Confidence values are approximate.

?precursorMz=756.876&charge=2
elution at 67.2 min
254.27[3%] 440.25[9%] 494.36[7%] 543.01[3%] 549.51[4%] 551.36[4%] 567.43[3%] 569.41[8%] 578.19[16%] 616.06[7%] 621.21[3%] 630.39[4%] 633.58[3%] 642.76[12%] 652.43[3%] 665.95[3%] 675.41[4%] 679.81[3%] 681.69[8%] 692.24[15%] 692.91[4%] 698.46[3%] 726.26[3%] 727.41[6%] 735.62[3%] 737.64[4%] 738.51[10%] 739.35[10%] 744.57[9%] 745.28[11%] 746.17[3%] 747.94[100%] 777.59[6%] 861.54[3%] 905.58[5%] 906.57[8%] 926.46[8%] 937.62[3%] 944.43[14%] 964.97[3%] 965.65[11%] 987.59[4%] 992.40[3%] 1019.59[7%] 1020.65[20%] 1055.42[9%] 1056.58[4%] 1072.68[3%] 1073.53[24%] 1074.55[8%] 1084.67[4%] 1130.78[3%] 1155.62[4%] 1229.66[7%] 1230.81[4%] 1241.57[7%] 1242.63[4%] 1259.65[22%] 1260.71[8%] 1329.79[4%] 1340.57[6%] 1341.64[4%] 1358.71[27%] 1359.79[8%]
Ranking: {"EVEAGR(+10.01)YEEWVK(+8.01)": "almost certain"}
Mods: a heavy SILAC label on R6 and a heavy SILAC label on K12
Elemental formula: C55[13C]12H99N11[15N]6O22
Matched intensity: 59%
Bond coverage: 10 of 11
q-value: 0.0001
Taxon: Staphylococcus aureus
Neutral mass: 1511.737 Da
Residues the ladder does not order: G5-R6
Fragment matches:
254.27[3%] [y2] 440.25[9%] [y3] 494.36[7%] [n/a] 543.01[3%] [y8^2+] 549.51[4%] [n/a] 551.36[4%] [y4-H2O] 567.43[3%] [n/a] 569.41[8%] [y4] 578.19[16%] [y9^2+] 616.06[7%] [n/a] 621.21[3%] [n/a] 630.39[4%] [n/a] 633.58[3%] [n/a] 642.76[12%] [y10^2+] 652.43[3%] [b6] 665.95[3%] [n/a] 675.41[4%] [n/a] 679.81[3%] [n/a] 681.69[8%] [n/a] 692.24[15%] [y11^2+] 692.91[4%] [n/a] 698.46[3%] [y5] 726.26[3%] [n/a] 727.41[6%] [n/a] 735.62[3%] [n/a] 737.64[4%] [n/a] 738.51[10%] [n/a] 739.35[10%] [n/a] 744.57[9%] [n/a] 745.28[11%] [n/a] 746.17[3%] [n/a] 747.94[100%] [prec-H2O^2+] 777.59[6%] [n/a] 861.54[3%] [y6] 905.58[5%] [n/a] 906.57[8%] [n/a] 926.46[8%] [b8-H2O] 937.62[3%] [n/a] 944.43[14%] [b8] 964.97[3%] [n/a] 965.65[11%] [n/a] 987.59[4%] [n/a] 992.40[3%] [n/a] 1019.59[7%] [n/a] 1020.65[20%] [n/a] 1055.42[9%] [b9-H2O] 1056.58[4%] [n/a] 1072.68[3%] [n/a] 1073.53[24%] [b9] 1074.55[8%] [b9 isotope] 1084.67[4%] [y8] 1130.78[3%] [n/a] 1155.62[4%] [y9] 1229.66[7%] [n/a] 1230.81[4%] [n/a] 1241.57[7%] [b10-H2O] 1242.63[4%] [n/a] 1259.65[22%] [b10] 1260.71[8%] [b10 isotope] 1329.79[4%] [n/a] 1340.57[6%] [n/a] 1341.64[4%] [n/a] 1358.71[27%] [b11] 1359.79[8%] [b11 isotope]

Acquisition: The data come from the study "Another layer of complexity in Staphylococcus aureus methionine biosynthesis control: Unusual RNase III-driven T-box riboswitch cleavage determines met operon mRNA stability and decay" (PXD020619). Taxon: Staphylococcus aureus subsp. aureus str. Newman. Peptides were produced with trypsin as the protease. Fragmentation method: CID. Fragment tolerance: 0.5 m/z.